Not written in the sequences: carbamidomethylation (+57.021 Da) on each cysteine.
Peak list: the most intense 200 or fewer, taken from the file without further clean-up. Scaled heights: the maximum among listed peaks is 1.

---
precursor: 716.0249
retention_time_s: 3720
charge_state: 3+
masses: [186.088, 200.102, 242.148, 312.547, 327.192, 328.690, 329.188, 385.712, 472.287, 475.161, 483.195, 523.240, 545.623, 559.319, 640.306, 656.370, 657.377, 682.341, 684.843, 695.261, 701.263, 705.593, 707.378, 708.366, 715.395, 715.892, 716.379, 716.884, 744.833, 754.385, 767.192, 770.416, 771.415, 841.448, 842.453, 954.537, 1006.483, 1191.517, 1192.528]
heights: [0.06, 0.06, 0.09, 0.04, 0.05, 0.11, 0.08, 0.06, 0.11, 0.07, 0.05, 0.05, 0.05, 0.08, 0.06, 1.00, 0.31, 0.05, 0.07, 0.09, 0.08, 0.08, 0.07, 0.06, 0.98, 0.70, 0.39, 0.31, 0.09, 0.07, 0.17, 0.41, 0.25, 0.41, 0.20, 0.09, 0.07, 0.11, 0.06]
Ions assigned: 472.287 [y4], 559.319 [y5], 656.370 [y6], 328.690 [y6(2+)], 770.416 [y7], 385.712 [y7(2+)], 841.448 [y8], 954.537 [y9], 242.148 [b3], 1191.517 [b12], 186.088 [internal GQ], 475.161 [internal CEGQ], 329.188 [y6(2+) 13C], 657.377 [y6 13C], 771.415 [y7 13C], 842.453 [y8 13C], 1192.528 [b12 13C]
Possible peptides: {"AGISTTSVCEGQIANPSPISR as its M+1 isotope": "probable"}
Mods: only the fixed ones | Calculated mass: 2144.0532 Da | Observed mass: 2145.053 Da (M+1 peak)

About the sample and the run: The biological material was derived from Homo sapiens. The sample: strain: U2OS; extract: His10-SUMO-2 conjugate purification (denaturing). The protease here was trypsin. Peptides were fragmented with HCD.